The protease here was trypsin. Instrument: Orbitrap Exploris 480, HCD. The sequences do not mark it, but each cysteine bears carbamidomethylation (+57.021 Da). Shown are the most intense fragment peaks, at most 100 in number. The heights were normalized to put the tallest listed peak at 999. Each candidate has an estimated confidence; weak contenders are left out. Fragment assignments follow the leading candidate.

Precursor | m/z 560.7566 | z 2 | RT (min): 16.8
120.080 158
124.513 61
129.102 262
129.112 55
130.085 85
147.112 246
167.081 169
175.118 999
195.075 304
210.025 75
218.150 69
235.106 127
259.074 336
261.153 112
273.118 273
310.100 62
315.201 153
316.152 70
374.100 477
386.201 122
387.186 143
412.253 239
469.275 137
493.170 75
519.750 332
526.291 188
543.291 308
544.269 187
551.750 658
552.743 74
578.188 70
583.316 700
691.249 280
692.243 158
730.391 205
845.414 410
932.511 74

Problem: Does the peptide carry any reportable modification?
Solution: Yes. To report: oxidation on M2.

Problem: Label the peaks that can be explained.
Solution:
- y1, 147.112
- y2, 218.150
- y3, 315.201
- y4, 412.253
- y5, 469.275
- y6, 526.291
- y7, 583.316
- y8, 730.391
- y9, 845.414
- y1-H2O, 129.102
- y1-NH3, 130.085
- b2-NH3, 259.074
- b3-NH3, 374.100
- b5-NH3, 578.188
- b7-H2O, 691.249
- precursor-H2O^2, 551.750
- immonium F, 120.080

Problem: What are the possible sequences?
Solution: QM[+15.9949]DFGGGPPAK
Probability: 0.99
Other contenders: -